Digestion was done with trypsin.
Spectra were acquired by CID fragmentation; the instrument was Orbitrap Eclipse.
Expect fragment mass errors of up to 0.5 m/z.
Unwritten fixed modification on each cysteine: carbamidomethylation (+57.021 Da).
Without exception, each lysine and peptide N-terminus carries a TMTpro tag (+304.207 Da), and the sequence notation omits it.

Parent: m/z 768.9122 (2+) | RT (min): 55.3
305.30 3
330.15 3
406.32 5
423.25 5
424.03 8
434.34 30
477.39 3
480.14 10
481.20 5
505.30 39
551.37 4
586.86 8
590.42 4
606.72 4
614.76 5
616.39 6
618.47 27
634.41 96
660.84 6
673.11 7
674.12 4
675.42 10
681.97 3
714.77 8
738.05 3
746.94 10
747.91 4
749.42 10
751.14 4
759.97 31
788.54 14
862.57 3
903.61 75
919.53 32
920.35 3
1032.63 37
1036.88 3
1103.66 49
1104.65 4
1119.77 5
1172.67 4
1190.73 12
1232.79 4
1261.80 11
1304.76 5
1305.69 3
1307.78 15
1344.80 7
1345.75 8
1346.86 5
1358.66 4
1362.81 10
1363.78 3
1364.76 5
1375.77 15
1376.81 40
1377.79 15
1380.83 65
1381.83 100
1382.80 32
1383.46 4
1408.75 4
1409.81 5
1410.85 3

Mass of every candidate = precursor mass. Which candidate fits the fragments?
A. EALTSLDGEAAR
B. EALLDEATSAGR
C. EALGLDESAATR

C, i.e. EALGLDESAATR. The number of matched b and y ions is 7 for A, 8 for B and 16 for C.

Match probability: 99%
Peak labels: 634.41 [y6], 749.42 [y7], 862.57 [y8], 919.53 [y9], 1032.63 [y10], 1103.66 [y11], 434.34 [b1], 618.47 [b3], 675.42 [b4], 788.54 [b5], 903.61 [b6], 1119.77 [b8], 1190.73 [b9], 1261.80 [b10], 1362.81 [b11], 616.39 [y6-H2O], 1172.67 [b9-H2O], 1344.80 [b11-H2O], 1345.75 [b11-NH3], 406.32 [a1], 477.39 [a2], 590.42 [a3], 505.30 [y5 or b2], 759.97 [precursor-H2O(2+)], 920.35 [y9 iso1], 1104.65 [y11 iso1], 1346.86 [b11-NH3 iso1], 1363.78 [b11 iso1]